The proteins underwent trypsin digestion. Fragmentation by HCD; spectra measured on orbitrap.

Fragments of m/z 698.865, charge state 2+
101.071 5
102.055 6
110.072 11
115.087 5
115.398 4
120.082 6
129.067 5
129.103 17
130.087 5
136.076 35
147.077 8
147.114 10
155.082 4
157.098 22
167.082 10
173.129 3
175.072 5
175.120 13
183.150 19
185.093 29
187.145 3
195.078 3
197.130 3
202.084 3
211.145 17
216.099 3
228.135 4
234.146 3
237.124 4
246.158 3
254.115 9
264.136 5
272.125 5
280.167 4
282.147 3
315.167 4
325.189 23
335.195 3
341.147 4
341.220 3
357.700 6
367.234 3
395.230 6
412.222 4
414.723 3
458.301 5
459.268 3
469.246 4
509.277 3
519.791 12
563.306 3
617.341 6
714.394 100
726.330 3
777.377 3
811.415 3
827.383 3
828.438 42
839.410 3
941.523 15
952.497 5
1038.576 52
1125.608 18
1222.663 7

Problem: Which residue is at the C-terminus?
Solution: Arginine, R.

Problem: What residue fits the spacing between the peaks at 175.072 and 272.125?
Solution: Taking the difference yields 97.053, in agreement with proline (P), residue mass 97.053.

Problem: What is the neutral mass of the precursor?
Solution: Multiplying (m/z − 1.00728) by 2 gives a neutral mass of 1395.715 Da.

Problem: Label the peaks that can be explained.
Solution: 175.120 = y1, 246.158 = y2, 459.268 = y4, 617.341 = y6, 714.394 = y7, 357.700 = y7^2, 828.438 = y8, 414.723 = y8^2, 941.523 = y9, 1038.576 = y10, 519.791 = y10^2, 1125.608 = y11, 563.306 = y11^2, 1222.663 = y12, 175.072 = b2, 272.125 = b3, 811.415 = y8-NH3, 254.115 = b3-H2O, 341.147 = b4-H2O, 147.077 = a2, 155.082 = internal-PG, 157.098 = internal-SP-CO, 167.082 = internal-SP-H2O, 183.150 = internal-PL-CO, 185.093 = internal-SP, 211.145 = internal-PL, 216.099 = internal-TN, 228.135 = internal-LN, 264.136 = internal-PSP-H2O, 282.147 = internal-PSP, 315.167 = internal-TNV, 325.189 = internal-PLN, 395.230 = internal-PSPL, 412.222 = internal-SPLN, 469.246 = internal-PGTNV, 509.277 = internal-PSPLN

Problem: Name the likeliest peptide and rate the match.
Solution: SSPSPLNPGTNVAR (0.99)